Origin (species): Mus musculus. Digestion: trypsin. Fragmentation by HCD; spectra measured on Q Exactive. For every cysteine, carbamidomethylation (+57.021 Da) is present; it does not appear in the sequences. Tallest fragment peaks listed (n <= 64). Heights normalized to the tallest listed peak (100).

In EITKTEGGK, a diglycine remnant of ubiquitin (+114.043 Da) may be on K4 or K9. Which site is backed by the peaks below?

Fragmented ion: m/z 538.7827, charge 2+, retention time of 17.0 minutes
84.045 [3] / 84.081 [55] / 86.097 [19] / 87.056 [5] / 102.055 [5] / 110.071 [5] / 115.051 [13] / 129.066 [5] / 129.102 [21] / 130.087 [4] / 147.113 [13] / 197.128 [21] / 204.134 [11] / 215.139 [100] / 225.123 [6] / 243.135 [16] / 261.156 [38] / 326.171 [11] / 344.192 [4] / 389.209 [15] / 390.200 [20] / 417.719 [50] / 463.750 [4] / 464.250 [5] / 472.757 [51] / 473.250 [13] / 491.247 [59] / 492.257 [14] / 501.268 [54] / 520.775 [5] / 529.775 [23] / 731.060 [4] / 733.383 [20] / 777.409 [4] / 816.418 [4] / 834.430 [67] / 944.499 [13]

Position of the modification: K4. Written out: EITK[+114.0429]TEGGK. The modification must be on K4, not on K9, to fit y1 at 147.113, y4 at 390.200 and y5 at 491.247.

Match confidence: confident, 99%
Fragment assignments: {"a2": 215.14, "y7": 834.43, "y5": 491.25, "K-NH3 immonium": 84.08, "y7++": 417.72, "y3": 261.16, "precursor-H2O++": 529.78, "y1-H2O": 129.10, "y6": 733.38, "y4": 390.20, "L/I immonium": 86.10, "b2": 243.14, "y1": 147.11, "GG internal": 115.05, "b3-H2O": 326.17, "y2": 204.13, "b2-H2O": 225.12, "GG-CO internal": 87.06, "a1": 102.06, "y1-NH3": 130.09, "b5++": 344.19, "b6": 816.42, "E-H2O immonium": 84.05}